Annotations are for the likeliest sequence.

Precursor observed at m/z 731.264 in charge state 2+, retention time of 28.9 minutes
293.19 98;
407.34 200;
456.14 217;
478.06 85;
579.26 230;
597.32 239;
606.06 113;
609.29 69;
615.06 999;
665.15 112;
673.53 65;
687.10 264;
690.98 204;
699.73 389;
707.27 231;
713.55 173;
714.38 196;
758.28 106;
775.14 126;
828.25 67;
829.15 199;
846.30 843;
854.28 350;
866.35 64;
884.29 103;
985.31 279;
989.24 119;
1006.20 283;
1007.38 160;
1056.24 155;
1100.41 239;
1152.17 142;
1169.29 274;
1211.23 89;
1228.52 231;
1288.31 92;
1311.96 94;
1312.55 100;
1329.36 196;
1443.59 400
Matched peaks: 456.14 (y3); 615.06 (b6); 687.10 (y5); 775.14 (b7); 828.25 (b8-18); 829.15 (b8-17 or y6-18); 846.30 (b8); 989.24 (b9-17); 1006.20 (b9); 1007.38 (b9 M+1); 1169.29 (b10); 1329.36 (b11)
First choice: VTDNGQC(+57.02)AC(+57.02)YC(+57.02)N
Posterior probability: 0.99
Modified residues: carbamidomethylation on C7, carbamidomethylation on C9 and carbamidomethylation on C11; Calculated monoisotopic mass: 1460.5119 Da; Explained intensity: 44%; Bonds covered: 6 of 11; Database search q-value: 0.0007; Protein: Spider silk-constituting element SpiCE-NMa2A1 (SpiCE-NMa2A1, A0A8X6UPN3); Location: 116-127; Residues whose order the peaks leave open: V1-Q6

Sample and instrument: Source organism: Nephila pilipes. Conditions of this sample: material: dragline silk. Cleavage enzyme: trypsin. Run on LTQ Orbitrap. MS2 resolution: low (0.5 m/z tolerance).